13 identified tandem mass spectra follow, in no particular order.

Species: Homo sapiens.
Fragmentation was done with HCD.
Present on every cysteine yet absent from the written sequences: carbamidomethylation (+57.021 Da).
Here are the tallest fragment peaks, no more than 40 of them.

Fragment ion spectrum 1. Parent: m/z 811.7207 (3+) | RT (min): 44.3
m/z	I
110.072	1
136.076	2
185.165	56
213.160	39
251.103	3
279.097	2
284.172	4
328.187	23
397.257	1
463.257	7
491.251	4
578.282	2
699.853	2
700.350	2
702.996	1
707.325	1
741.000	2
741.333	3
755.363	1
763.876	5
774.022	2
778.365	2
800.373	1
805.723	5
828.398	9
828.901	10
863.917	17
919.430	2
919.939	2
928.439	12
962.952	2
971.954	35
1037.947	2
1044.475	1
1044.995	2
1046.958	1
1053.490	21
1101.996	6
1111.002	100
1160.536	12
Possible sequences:
1) IVDYSEAEQTDEELREEIHK	99%
Calculated monoisotopic mass: 2432.1343 Da
Measured neutral mass: 2432.140 Da
Peak labels:
110.072,imm(H)
136.076,imm(Y)
185.165,a2
213.160,b2
251.103,internal-YS
279.097,internal-DY
284.172,y2
328.187,b3
397.257,y3
463.257,a4
491.251,b4
578.282,b5
699.853,y11++
700.350,y11++ 13C
707.325,b6
741.000,y18+++
741.333,y18+++ 13C
755.363,y12-NH3++
763.876,y12++
774.022,y19+++
778.365,b7
805.723,precursor-H2O+++
828.398,y13++
828.901,y13++ 13C
863.917,y14++
919.430,y15-H2O++
919.939,y15-H2O++ 13C
928.439,y15++
962.952,y16-H2O++
971.954,y16++
1044.475,y17-H2O++
1053.490,y17++
1101.996,y18-H2O++
1111.002,y18++
1160.536,y19++

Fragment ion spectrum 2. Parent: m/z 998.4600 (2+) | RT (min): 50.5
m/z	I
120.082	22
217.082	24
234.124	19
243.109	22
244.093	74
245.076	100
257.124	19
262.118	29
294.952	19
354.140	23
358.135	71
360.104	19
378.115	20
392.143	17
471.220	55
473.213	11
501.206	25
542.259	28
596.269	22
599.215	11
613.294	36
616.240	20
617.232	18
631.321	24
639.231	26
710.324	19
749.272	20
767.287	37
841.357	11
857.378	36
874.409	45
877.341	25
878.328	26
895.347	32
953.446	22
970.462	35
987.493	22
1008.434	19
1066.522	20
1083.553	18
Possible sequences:
1) NENLAANFLLQQNFDED isolated at M+1	90%
Calculated monoisotopic mass: 1993.9017 Da
Measured neutral mass: 1994.905 Da (M+1 peak)
Peak labels:
120.082,imm(F)
234.124,internal-NF-CO
243.109,internal-QN
244.093,b2
245.076,y2-H2O
257.124,internal-QQ
262.118,internal-NF
358.135,b3
360.104,y3-H2O
378.115,y3
471.220,b4
542.259,b5
596.269,b6-NH3
613.294,b6
639.231,y5
749.272,y6-H2O
767.287,y6
857.378,b8-NH3
874.409,b8
877.341,y7-H2O
878.328,y7-NH3
895.347,y7
970.462,b9-NH3
987.493,b9
1008.434,y8
1083.553,b10-NH3

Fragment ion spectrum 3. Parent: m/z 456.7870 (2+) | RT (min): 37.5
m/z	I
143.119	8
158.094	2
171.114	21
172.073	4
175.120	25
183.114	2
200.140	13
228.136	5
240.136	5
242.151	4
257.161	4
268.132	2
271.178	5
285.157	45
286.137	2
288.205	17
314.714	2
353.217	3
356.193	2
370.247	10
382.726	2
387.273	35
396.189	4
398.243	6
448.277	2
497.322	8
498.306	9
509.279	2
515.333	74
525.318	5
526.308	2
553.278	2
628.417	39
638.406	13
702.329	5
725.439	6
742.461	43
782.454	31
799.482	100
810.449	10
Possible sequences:
1) LGNLQVLR	99%
Calculated monoisotopic mass: 911.5553 Da
Measured neutral mass: 911.559 Da
Peak labels:
143.119,a2
158.094,y1-NH3
171.114,b2
172.073,internal-GN
175.120,y1
200.140,internal-NL-CO
228.136,internal-NL
242.151,internal-LQ
257.161,a3
268.132,b3-NH3
271.178,y2-NH3
285.157,b3
288.205,y2
314.714,y5++
356.193,internal-NLQ
370.247,y3-NH3
387.273,y3
398.243,b4
448.277,precursor-NH3++
497.322,y4-H2O
498.306,y4-NH3
509.279,b5-NH3
515.333,y4
628.417,y5
725.439,y6-NH3
742.461,y6
782.454,y7-NH3
799.482,y7

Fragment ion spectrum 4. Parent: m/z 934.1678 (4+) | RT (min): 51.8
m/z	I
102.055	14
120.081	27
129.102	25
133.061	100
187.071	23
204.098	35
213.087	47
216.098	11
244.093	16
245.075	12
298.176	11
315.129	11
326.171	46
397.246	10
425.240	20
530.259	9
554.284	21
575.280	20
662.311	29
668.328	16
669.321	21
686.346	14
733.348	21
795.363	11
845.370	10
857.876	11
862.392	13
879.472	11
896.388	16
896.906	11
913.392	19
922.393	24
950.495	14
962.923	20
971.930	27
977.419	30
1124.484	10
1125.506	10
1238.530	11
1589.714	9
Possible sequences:
1) QSVDGKAPLATGEDDDDEVPDLVENFDEASKNEAN	90%
Calculated monoisotopic mass: 3732.6398 Da
Measured neutral mass: 3732.642 Da
Peak labels:
102.055,imm(E)
120.081,imm(F)
133.061,y1
187.071,y2-NH3
204.098,y2
213.087,internal-PD
216.098,b2
244.093,internal-EN
245.075,internal-ED
315.129,y3-H2O
326.171,internal-EVP
425.240,internal-VPDL
554.284,internal-PDLVE
575.280,y5
662.311,y6
668.328,internal-PDLVEN
669.321,b7-NH3
686.346,b7
733.348,y7
845.370,y8-NH3
857.876,b17++
862.392,y8
913.392,b18-H2O++
922.393,b18++
950.495,b10-NH3
962.923,b19-H2O++
971.930,b19++
977.419,y9
1124.484,y10
1238.530,y11

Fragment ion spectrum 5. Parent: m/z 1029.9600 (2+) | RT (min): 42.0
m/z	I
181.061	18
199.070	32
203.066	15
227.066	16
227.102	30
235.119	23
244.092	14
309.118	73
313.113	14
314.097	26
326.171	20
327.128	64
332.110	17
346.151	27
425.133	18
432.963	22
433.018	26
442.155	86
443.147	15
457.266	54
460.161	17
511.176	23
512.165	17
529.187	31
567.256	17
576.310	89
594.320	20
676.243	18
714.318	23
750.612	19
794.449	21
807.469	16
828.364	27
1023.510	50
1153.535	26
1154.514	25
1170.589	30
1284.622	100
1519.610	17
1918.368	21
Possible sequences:
1) ESQDSEVNFDNSIHPEVL	90%
Calculated monoisotopic mass: 2057.9178 Da
Measured neutral mass: 2057.905 Da
Peak labels:
199.070,b2-H2O
203.066,internal-DS
227.102,internal-PE
235.119,internal-HP
244.092,internal-QD
314.097,internal-DSE-H2O
326.171,internal-PEV
327.128,b3-H2O
332.110,internal-DSE
442.155,b4-H2O
443.147,b4-NH3
457.266,y4
460.161,b4
529.187,b5-H2O
576.310,y5-H2O
594.320,y5
676.243,b6
794.449,y7
1023.510,y9
1153.535,y10-NH3
1170.589,y10
1284.622,y11

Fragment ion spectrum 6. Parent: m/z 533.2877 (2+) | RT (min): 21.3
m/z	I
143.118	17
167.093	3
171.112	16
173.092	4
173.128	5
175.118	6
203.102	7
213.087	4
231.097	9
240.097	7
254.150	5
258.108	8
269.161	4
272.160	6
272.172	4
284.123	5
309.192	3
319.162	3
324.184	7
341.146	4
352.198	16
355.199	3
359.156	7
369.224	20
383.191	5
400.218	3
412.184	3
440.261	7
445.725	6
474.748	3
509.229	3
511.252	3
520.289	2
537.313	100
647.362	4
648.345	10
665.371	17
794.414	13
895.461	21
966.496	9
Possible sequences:
1) VATEQPAPPR	99%
Calculated monoisotopic mass: 1064.5615 Da
Measured neutral mass: 1064.561 Da
Peak labels:
143.118,a2
171.112,b2
173.092,internal-AT
175.118,y1
203.102,internal-TE-CO
213.087,internal-TE-H2O
231.097,internal-TE
240.097,internal-EQ-H2O
254.150,b3-H2O
258.108,internal-EQ
269.161,y5++
272.160,b3
272.172,y2
341.146,internal-TEQ-H2O
352.198,y3-NH3
359.156,internal-TEQ
369.224,y3
383.191,b4-H2O
440.261,y4
474.748,y9-H2O++
511.252,b5-H2O
520.289,y5-NH3
537.313,y5
648.345,y6-NH3
665.371,y6
895.461,y8
966.496,y9

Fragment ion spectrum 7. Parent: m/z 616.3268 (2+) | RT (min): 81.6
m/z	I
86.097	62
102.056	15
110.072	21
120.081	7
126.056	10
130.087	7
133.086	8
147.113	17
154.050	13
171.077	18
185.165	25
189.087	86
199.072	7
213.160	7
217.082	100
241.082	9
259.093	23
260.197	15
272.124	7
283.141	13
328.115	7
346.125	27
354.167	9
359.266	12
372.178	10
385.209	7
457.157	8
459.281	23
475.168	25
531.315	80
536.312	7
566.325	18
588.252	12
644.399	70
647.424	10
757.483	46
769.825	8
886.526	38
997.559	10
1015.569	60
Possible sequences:
1) SEEELLGDVLK	99%
Calculated monoisotopic mass: 1230.6343 Da
Measured neutral mass: 1230.639 Da
Peak labels:
86.097,imm(L/I)
102.056,imm(E)
130.087,y1-NH3
147.113,y1
185.165,internal-VL-CO
189.087,a2
199.072,b2-H2O
213.160,internal-VL
217.082,b2
241.082,internal-EE-H2O
259.093,internal-EE
260.197,y2
272.124,internal-GDV
328.115,b3-H2O
346.125,b3
354.167,internal-EEL-H2O
359.266,y3
372.178,internal-EEL
385.209,internal-LGDV
457.157,b4-H2O
475.168,b4
531.315,y5
588.252,b5
644.399,y6
757.483,y7
886.526,y8
997.559,y9-H2O
1015.569,y9

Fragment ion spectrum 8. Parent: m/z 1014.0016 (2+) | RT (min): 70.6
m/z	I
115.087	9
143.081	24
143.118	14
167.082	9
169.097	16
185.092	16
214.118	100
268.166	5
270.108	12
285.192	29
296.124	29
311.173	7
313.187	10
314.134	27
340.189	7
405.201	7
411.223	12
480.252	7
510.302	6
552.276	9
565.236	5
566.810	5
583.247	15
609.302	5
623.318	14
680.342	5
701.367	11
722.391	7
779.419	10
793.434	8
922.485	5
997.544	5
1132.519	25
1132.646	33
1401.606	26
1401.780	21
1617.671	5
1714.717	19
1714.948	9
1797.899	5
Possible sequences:
1) AAAVPSEPGDPLEAVAFEEK	90%
Calculated monoisotopic mass: 2025.9895 Da
Measured neutral mass: 2025.989 Da
Peak labels:
115.087,a2
143.081,b2
214.118,b3
268.166,internal-AVP
270.108,internal-PGD
285.192,a4
296.124,internal-PSE-H2O
313.187,b4
314.134,internal-PSE
340.189,internal-PLE
405.201,y3
411.223,internal-PLEA

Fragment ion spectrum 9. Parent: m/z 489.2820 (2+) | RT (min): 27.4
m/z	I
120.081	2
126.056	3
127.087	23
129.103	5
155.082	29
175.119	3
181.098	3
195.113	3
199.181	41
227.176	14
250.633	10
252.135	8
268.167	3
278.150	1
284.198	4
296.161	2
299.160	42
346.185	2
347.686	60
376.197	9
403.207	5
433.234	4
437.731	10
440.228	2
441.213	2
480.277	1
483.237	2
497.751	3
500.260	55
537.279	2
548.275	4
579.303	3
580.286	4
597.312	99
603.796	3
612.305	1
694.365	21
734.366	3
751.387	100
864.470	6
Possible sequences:
1) LLGPPPGGGGR	99%
Calculated monoisotopic mass: 976.5454 Da
Measured neutral mass: 976.549 Da
Peak labels:
127.087,internal-GP-CO
155.082,internal-GP
175.119,y1
195.113,internal-PP
199.181,a2
227.176,b2
250.633,y6++
252.135,internal-GPP
268.167,internal-LGP
284.198,b3
299.160,y7++
346.185,y4
347.686,y8++
376.197,y9++
403.207,y5
480.277,precursor-H2O++
483.237,y6-NH3
500.260,y6
580.286,y7-NH3
597.312,y7
694.365,y8
734.366,y9-NH3
751.387,y9
864.470,y10

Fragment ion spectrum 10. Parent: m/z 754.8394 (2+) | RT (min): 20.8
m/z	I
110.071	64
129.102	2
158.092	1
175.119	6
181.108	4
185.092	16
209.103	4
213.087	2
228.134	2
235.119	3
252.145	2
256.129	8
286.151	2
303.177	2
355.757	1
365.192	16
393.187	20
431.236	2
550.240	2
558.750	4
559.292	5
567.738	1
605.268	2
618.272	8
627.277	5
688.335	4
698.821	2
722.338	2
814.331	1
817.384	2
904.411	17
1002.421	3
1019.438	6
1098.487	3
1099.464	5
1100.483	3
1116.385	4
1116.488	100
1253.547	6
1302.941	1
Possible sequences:
1) (+42.01)-AAAHPDSEEQQQR	99%
Calculated monoisotopic mass: 1507.6651 Da
Measured neutral mass: 1507.664 Da
Peak labels:
110.071,imm(H)
158.092,y1-NH3
175.119,y1
181.108,internal-AH-CO
185.092,b2
209.103,internal-AH
213.087,internal-PD
228.134,a3
235.119,internal-HP
256.129,b3
286.151,y2-NH3
303.177,y2
365.192,a4
393.187,b4
431.236,y3
550.240,y9-NH3++
558.750,y9++
559.292,y4
605.268,b6
618.272,y10-H2O++
627.277,y10++
688.335,y5
817.384,y6
904.411,y7
1019.438,y8
1098.487,y9-H2O
1099.464,y9-NH3
1116.488,y9
1253.547,y10

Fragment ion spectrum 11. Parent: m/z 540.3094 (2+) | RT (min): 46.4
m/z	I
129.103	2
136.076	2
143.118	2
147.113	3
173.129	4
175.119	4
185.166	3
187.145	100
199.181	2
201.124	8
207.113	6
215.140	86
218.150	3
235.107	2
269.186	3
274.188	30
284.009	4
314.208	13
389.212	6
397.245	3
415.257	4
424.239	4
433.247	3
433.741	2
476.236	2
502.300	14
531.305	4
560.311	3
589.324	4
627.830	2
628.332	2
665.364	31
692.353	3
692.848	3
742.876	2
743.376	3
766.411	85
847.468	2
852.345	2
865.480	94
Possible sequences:
1) TLVTYLDVR	99%
Calculated monoisotopic mass: 1078.6023 Da
Measured neutral mass: 1078.604 Da
Peak labels:
136.076,imm(Y)
173.129,internal-VT-CO
175.119,y1
187.145,a2
201.124,internal-VT
215.140,b2
274.188,y2
314.208,b3
389.212,y3
397.245,b4-H2O
415.257,b4
424.239,y7-H2O++
433.247,y7++
502.300,y4
531.305,precursor-H2O++
560.311,b5-H2O
665.364,y5
766.411,y6
847.468,y7-H2O
865.480,y7

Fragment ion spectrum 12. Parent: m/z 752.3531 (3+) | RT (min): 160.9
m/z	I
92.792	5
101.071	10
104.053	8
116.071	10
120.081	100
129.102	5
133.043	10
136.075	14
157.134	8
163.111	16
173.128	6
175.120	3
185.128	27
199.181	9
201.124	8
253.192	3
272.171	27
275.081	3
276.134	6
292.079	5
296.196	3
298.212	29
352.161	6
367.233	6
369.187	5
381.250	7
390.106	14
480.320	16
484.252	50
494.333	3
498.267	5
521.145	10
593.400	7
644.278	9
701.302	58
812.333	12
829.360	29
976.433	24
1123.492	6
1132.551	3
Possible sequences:
1) LALITVMCNDFFQGCPDRP isolated at M+1	90%
Calculated monoisotopic mass: 2253.0381 Da
Measured neutral mass: 2254.037 Da (M+1 peak)
Peak labels:
101.071,imm(Q)
104.053,imm(M)
116.071,y1
120.081,imm(F)
133.043,imm(C(cam))
157.134,a2
173.128,internal-TV-CO
185.128,b2
201.124,internal-TV
272.171,y2
275.081,internal-CN
276.134,internal-FQ
292.079,internal-MC
298.212,b3
369.187,y3-H2O
390.106,internal-CND
484.252,y4
494.333,b5-H2O
521.145,internal-MCND
593.400,b6-H2O
644.278,y5
701.302,y6
812.333,y7-NH3
829.360,y7
976.433,y8
1123.492,y9

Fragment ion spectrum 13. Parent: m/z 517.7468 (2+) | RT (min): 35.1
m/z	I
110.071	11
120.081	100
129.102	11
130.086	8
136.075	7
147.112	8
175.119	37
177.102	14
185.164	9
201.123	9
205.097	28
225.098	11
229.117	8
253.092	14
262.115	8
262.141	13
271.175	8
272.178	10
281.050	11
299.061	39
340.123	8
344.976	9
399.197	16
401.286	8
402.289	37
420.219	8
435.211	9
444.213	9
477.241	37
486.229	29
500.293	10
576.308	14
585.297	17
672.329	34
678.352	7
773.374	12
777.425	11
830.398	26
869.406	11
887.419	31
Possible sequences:
1) FGGTSVSHDK	99%
Calculated monoisotopic mass: 1033.4829 Da
Measured neutral mass: 1033.479 Da
Peak labels:
110.071,imm(H)
120.081,imm(F)
129.102,y1-H2O
130.086,y1-NH3
147.112,y1
177.102,a2
205.097,b2
225.098,internal-SH
253.092,internal-HD
262.115,b3
262.141,y2
340.123,internal-SHD
399.197,y3
435.211,y9-H2O++
444.213,y9++
486.229,y4
585.297,y5
672.329,y6
773.374,y7
830.398,y8
869.406,y9-H2O
887.419,y9